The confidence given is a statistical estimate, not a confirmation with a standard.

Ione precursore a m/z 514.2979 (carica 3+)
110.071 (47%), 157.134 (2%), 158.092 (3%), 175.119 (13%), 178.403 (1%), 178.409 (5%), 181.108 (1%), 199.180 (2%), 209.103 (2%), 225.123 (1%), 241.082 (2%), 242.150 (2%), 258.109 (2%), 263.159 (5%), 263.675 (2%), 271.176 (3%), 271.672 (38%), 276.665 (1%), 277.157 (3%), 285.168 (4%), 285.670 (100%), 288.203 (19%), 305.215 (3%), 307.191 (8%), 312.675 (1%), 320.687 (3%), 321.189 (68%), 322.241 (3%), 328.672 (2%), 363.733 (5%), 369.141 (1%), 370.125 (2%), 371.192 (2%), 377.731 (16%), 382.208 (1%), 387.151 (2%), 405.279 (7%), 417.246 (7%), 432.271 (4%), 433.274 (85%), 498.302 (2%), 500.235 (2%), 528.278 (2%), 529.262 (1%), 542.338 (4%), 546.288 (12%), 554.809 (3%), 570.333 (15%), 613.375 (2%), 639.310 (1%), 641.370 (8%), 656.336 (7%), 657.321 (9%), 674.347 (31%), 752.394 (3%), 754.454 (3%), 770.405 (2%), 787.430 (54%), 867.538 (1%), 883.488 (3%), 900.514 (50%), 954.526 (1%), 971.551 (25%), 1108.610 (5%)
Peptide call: (+304.21)-QHALLQEELR (prob. 0.99)
Modified residues: a TMTpro tag on the N-terminus
Formula: C61[13C]7H114N18[15N]2O20
Monoisotopic mass: 1539.8694 Da
Error: +1.6 ppm
Cleavages seen: 9 of 9
Protein: Rho guanine nucleotide exchange factor 2 (ARHGEF2, Q92974)
Location: 810-819
Species: Homo sapiens
Measured neutral mass: 1539.872 Da
Fragment matches: 110.071: immonium H | 158.092: y1-NH3+ | 175.119: y1+ | 181.108: internal HA-CO | 209.103: internal HA | 242.150: internal LQ | 258.109: internal QE | 271.176: y2-NH3+ | 276.665: b2-H2O++ | 277.157: b2-NH3++ | 285.670: b2++ | 288.203: y2+ | 305.215: cleaved tag | 312.675: b3-NH3++ | 321.189: b3++ | 328.672: y5-H2O++ | 369.141: internal QEE-H2O | 371.192: internal LQE | 377.731: b4++ | 387.151: internal QEE | 405.279: a1+ | 417.246: y3+ | 433.274: b1+ | 498.302: b6++ | 500.235: internal LQEE | 528.278: y4-H2O+ | 529.262: y4-NH3+ | 542.338: a2+ | 546.288: y4+ | 554.809: y9++ | 570.333: b2+ | 613.375: a3+ | 641.370: b3+ | 656.336: y5-H2O+ | 657.321: y5-NH3+ | 674.347: y5+ | 754.454: b4+ | 770.405: y6-NH3+ | 787.430: y6+ | 867.538: b5+ | 883.488: y7-NH3+ | 900.514: y7+ | 954.526: y8-NH3+ | 971.551: y8+ | 1108.610: y9+

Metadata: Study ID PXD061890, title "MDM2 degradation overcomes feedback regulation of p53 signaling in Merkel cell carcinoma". Species sampled: Homo sapiens. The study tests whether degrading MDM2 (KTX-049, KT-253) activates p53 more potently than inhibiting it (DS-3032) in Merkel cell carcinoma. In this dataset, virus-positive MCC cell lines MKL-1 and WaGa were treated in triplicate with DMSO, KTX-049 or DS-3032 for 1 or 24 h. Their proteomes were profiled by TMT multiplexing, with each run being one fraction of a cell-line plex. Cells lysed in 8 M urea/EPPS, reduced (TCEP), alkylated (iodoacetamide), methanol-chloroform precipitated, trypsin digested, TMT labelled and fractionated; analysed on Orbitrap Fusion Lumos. The peptides result from digestion with trypsin. Run on Orbitrap Fusion Lumos, fragmented with HCD.